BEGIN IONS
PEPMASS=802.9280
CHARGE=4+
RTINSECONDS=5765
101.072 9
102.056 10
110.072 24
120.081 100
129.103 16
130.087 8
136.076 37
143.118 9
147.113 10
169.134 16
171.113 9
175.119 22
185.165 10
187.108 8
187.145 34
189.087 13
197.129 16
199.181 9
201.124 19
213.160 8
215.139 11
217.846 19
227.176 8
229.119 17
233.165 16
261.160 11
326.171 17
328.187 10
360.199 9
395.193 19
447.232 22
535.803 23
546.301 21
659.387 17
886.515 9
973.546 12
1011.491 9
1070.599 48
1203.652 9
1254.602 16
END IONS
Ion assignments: 175.12 is y1, 360.20 is y4, 447.23 is y5, 546.30 is y6, 659.39 is y7, 886.52 is y10, 973.55 is y11, 1070.60 is y12, 535.80 is y12 2+, 1203.65 is y24 2+, 189.09 is b2, 1254.60 is b12, 143.12 is int(GL-CO), 169.13 is int(PV-CO), 171.11 is int(GL), 185.17 is int(VL-CO), 187.11 is int(SV), 197.13 is int(PV), 199.18 is int(LL-CO), 201.12 is int(LS), 213.16 is int(VL), 227.18 is int(LL), 229.12 is int(VE), 233.17 is int(LF-CO), 261.16 is int(LF), 326.17 is int(PVE), 101.07 is immonium Q, 102.06 is immonium E, 110.07 is immonium H, 120.08 is immonium F
Candidates, best first:
#1 TSESVLSVEHGQPVESVLLFPSGGLLVSAGGR (90%)
Monoisotopic mass: 3207.6776 Da
Error: +1.7 ppm
Explained intensity: 76%
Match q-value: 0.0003
Protein match: U3 small nucleolar RNA-associated protein 15 homolog (UTP15, Q8TED0)
Stretches of unproven order: T1-S2, E3-V8, E9-Q12, P13-F20, G23-L25, A29-G31

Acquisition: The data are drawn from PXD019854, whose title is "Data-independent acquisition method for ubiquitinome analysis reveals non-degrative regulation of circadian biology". The sample was obtained from Homo sapiens. Conditions of this sample: strain: U2OS; material: cells; treatment: MG132 (proteasome inhibitor); dose: 10 µM; time: 4 h; medium: DMEM with 10% fetal bovine serum; extract: diGly (K-ε-GG) antibody enrichment; fraction: pool P2. Digestion enzyme: trypsin. Instrument: Q Exactive, HCD.